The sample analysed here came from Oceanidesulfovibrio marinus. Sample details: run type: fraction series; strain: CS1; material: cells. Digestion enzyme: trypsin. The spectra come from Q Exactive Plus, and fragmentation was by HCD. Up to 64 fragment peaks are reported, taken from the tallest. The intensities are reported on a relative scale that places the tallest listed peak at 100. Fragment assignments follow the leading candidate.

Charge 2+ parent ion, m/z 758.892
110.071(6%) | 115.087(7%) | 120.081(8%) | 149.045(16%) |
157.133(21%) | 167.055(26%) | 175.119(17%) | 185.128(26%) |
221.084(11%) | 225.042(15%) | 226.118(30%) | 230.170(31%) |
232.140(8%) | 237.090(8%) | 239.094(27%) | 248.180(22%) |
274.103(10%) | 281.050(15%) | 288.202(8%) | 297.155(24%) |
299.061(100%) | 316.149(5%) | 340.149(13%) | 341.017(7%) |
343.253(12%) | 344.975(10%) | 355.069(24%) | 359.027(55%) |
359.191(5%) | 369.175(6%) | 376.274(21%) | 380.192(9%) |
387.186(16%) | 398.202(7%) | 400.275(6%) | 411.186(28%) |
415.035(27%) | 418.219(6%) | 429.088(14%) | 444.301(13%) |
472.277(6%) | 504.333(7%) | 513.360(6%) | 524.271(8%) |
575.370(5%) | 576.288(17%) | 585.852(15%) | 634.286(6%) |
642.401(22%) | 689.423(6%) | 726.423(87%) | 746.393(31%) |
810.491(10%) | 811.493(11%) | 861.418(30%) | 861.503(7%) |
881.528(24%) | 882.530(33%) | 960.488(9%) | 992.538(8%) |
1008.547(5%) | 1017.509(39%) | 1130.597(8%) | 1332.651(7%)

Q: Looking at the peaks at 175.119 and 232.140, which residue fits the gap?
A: That is a gap of 57.021, so it matches glycine (G) (residue mass 57.021).

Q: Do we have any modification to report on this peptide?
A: None.

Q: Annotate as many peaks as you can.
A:
mz,ion
175.119,y1
232.140,y2
418.219,y3
576.288,y5
746.393,y7
861.418,y8
960.488,y9
1017.509,y10
1130.597,y11
1332.651,y13
185.128,b2
387.186,b4
369.175,b4-H2O
157.133,a2
359.191,a4
274.103,internal ASD
316.149,internal SDL

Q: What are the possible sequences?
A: LASDLGVDGISAWGR
Confidence in the match: 99%

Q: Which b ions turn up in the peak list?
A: b2 and b4.